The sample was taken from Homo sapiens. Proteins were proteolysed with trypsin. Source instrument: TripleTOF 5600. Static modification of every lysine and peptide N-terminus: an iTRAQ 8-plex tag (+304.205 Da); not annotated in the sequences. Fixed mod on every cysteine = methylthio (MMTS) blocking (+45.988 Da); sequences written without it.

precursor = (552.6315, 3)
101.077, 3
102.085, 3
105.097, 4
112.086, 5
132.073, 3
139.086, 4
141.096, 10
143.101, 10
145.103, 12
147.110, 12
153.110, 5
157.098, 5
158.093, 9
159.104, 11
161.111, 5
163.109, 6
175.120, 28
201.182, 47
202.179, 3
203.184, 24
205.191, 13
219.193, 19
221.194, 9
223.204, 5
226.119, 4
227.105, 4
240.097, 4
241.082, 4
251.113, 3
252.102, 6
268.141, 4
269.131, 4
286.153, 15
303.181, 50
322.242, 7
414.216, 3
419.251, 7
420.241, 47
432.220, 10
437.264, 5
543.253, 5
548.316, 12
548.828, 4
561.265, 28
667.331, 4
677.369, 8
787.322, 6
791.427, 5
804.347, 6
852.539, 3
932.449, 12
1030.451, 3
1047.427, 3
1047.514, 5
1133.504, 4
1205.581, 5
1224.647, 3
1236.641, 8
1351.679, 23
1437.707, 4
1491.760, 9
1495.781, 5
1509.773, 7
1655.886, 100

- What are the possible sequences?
  DKQDEEQR
Certainty: 0.99

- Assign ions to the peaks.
  175.120 → y1
303.181 → y2
432.220 → y3
561.265 → y4
804.347 → y6
1236.641 → y7
420.241 → b1
852.539 → b2
548.316 → b4++
1224.647 → b5
677.369 → b6++
158.093 → y1-NH3
286.153 → y2-NH3
414.216 → y3-H2O
543.253 → y4-H2O
787.322 → y6-NH3
1655.886 → precursor
112.086 → immonium R-NH3

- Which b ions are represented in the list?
  b1, b2, b4, b5 and b6.

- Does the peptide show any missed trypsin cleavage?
  Missed after K2; count 1.

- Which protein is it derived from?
  Calreticulin (CALR, P27797), residues 359 to 366.

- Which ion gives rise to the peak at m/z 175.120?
  m/z 175.120 is y1: the last residue (R), charge 1+.